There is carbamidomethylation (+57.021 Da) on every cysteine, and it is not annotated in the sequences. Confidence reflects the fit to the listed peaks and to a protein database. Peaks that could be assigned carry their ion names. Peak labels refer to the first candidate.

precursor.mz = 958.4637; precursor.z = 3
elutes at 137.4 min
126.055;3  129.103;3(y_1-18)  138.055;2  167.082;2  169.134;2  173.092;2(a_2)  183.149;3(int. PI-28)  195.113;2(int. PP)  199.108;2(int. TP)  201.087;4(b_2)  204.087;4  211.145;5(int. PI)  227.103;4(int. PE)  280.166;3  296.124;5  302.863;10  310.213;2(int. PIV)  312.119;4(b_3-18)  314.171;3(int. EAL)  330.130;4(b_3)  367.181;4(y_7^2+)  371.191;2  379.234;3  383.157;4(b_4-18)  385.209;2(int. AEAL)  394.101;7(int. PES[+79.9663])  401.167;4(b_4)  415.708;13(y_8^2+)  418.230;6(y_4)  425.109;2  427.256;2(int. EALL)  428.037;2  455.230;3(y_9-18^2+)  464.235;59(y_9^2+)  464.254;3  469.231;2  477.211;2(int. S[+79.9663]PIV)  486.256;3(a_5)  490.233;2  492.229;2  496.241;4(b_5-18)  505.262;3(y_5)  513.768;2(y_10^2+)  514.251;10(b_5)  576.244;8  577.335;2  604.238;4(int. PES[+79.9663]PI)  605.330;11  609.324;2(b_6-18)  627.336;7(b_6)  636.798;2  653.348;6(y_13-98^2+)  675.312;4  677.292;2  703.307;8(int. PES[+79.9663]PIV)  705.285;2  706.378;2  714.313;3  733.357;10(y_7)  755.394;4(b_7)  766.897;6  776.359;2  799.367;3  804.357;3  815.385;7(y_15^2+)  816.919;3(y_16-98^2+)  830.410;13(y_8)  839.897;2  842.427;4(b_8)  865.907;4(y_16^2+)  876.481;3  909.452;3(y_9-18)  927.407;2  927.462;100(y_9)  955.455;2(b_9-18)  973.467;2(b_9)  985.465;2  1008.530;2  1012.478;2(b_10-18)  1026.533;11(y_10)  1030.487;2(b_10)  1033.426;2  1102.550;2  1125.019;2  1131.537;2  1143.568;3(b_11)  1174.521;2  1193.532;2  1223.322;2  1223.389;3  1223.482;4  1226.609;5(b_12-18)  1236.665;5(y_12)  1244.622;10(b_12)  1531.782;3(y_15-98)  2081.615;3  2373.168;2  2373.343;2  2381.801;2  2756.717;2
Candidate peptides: {"EAEALLQSMGLTPES[+79.9663]PIVPPPMSPSSK": 0.99}
Modifications: phosphorylation on S15 | Chemical formula: C122H202N29O44PS2 | Theoretical neutral mass: 2872.3639 Da | Mass error: +1.9 ppm | Cleavages seen: 18 of 26 | Taxon: Homo sapiens | Observed mass: 2872.369 Da

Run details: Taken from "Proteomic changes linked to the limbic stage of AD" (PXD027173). Origin (species): Homo sapiens. Conditions of this sample: material: brain tissue, entorhinal cortex; clinical group: Alzheimer's disease (Braak stage III-IV); extract: Fe(III)-IMAC phosphopeptide enrichment. Digestion: trypsin. MS/MS on Q Exactive HF, fragmentation by HCD.